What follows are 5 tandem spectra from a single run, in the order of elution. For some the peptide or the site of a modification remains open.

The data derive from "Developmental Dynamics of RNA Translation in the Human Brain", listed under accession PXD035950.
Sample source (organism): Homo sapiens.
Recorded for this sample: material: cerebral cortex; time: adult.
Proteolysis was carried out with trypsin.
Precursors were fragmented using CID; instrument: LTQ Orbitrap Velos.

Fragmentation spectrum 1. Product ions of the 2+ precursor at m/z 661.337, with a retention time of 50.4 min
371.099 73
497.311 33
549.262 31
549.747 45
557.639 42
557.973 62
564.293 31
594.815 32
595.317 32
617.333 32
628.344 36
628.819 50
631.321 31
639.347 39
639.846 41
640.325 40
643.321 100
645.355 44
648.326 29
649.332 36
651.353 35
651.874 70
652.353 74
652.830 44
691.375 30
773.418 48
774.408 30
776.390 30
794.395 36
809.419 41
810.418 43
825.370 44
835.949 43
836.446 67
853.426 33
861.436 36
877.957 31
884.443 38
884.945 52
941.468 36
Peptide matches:
#1 AVVQVFEGTSGID (possible)
Assigned peaks:
497.311: b5
549.262: y6
652.830: precursor-NH3^2
773.418: b7
825.370: y8

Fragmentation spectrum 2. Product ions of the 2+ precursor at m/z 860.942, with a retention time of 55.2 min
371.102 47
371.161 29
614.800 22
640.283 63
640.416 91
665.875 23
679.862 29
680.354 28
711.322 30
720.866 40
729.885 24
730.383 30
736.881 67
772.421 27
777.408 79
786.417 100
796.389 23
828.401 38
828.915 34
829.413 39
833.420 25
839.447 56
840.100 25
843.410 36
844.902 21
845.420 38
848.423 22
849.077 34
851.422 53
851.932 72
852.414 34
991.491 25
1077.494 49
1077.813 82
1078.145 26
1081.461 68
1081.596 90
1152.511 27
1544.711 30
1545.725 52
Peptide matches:
#1 RVIISAPSADAPM(ox)FVM (probable)
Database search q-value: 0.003; From protein: Glyceraldehyde-3-phosphate dehydrogenase (GAPDH, P04406); Location: 118-133
Assigned peaks:
640.283: y5
640.416: b6
711.322: y6
736.881: b14^2
777.408: b15-H2O^2
786.417: b15^2
851.932: precursor-H2O^2
852.414: precursor-NH3^2
1081.461: y10
1081.596: b11
1152.511: y11

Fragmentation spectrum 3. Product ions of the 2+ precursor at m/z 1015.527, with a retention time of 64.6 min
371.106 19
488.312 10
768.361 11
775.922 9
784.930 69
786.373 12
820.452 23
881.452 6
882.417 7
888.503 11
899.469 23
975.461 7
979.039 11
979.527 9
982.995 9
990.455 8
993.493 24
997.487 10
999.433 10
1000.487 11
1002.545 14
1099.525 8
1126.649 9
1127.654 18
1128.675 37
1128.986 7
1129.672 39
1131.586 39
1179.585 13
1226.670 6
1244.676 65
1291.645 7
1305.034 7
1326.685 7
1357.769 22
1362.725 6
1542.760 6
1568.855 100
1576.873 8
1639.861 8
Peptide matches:
#1 EGGFAPNILENSEALELVK (probable)
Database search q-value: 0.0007; From protein: Gamma-enolase (ENO2, P09104); Location: 210-228
Assigned peaks:
488.312: y4
768.361: b8-H2O
775.922: y14-H2O^2
784.930: y14^2
786.373: b8
820.452: y15^2
881.452: b9-H2O
888.503: y8
899.469: b9
1002.545: y9
1131.586: y10
1226.670: y11-H2O
1244.676: y11
1357.769: y12
1542.760: b15
1568.855: y14
1639.861: y15

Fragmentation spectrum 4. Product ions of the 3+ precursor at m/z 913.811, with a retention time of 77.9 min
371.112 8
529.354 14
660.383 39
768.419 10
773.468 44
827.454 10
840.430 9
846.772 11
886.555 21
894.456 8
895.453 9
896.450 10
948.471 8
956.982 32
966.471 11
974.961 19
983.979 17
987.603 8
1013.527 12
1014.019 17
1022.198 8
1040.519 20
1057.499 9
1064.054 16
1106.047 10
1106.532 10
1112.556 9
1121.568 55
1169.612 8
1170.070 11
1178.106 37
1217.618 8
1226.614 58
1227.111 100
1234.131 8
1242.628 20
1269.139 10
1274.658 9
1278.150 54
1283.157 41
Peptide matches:
#1 AIAELDTLSEESYKDSTLIMQLLR (confident)
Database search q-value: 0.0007
Assigned peaks:
529.354: y4
660.383: y5
773.468: y6
827.454: b8
840.430: y14-NH3^2
886.555: y7
948.471: y16-NH3^2
956.982: y16^2
974.961: b18-H2O^2
983.979: b18^2
987.603: y8
1013.527: y17^2
1040.519: b19^2
1064.054: y18^2
1106.047: b20^2
1112.556: y19-H2O^2
1121.568: y19^2
1169.612: y20-NH3^2
1170.070: b21^2
1178.106: y20^2
1217.618: b22-H2O^2
1226.614: b22^2
1227.111: b22^2 M+1
1234.131: y21-NH3^2
1242.628: y21^2
1269.139: y22-H2O^2
1274.658: b23-NH3^2
1278.150: y22^2
1283.157: b23^2

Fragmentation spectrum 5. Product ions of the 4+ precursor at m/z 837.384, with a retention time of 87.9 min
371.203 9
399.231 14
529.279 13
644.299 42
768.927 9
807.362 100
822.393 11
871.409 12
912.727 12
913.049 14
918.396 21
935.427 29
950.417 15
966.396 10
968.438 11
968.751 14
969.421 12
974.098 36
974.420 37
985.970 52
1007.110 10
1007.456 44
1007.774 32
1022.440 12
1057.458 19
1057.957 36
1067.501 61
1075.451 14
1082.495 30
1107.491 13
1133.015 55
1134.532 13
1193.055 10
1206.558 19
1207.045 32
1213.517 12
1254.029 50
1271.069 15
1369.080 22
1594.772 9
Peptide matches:
#1 VDIVAINDPFIDLNYMVYMFQYDSTHGK with a calcium ion in place of two protons (+37.947 Da) (unlocalised) (possible)
Assigned peaks:
529.279: y5
644.299: y6
807.362: y7
912.727: y22^3
918.396: y8-NH3
935.427: y8
950.417: y23^3
974.098: y24^3
1007.110: y25^3
1075.451: y17^2
1082.495: y9
1213.517: y10
1254.029: y20^2